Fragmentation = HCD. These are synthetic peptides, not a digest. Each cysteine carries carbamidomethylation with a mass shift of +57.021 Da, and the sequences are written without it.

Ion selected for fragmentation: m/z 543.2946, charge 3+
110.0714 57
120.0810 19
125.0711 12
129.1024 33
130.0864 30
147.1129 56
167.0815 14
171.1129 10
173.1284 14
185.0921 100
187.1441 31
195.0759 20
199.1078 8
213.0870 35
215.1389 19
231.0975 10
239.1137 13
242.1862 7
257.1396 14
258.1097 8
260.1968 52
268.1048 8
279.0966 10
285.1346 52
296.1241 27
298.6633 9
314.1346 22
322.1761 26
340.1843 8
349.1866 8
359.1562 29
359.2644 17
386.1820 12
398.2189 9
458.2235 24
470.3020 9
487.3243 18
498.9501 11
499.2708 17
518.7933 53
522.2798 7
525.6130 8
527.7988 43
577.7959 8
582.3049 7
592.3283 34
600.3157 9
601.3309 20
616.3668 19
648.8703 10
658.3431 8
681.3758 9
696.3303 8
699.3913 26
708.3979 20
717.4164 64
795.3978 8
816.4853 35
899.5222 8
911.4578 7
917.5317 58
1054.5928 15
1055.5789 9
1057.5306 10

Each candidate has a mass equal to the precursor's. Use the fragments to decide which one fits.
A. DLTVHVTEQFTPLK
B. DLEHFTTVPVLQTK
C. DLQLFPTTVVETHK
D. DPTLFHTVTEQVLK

(D)
b and y ions matched to peaks: 3 for A, 1 for B, 1 for C and 15 for D.

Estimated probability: 99%
Peaks accounted for:
110.0714	immonium H
120.0810	immonium F
129.1024	y1-18
130.0864	y1-17
147.1129	y1
171.1129	internal PT-28
185.0921	a2
187.1441	internal TL-28
195.0759	b2-18
199.1078	internal PT
213.0870	b2
215.1389	internal TL
231.0975	internal TE
239.1137	internal HT
242.1862	y2-18
257.1396	internal FH-28
258.1097	internal EQ
260.1968	y2
285.1346	internal FH
296.1241	b3-18
314.1346	b3
359.1562	internal TEQ
359.2644	y3
386.1820	internal FHT
398.2189	internal LFH
458.2235	internal VTEQ
470.3020	y4-17
487.3243	y4
518.7933	y9-18^2
527.7988	y9^2
592.3283	y10-18^2
601.3309	y10^2
616.3668	y5
648.8703	y11-18^2
708.3979	y12^2
717.4164	y6
816.4853	y7
899.5222	y8-18
911.4578	b8
917.5317	y8
1054.5928	y9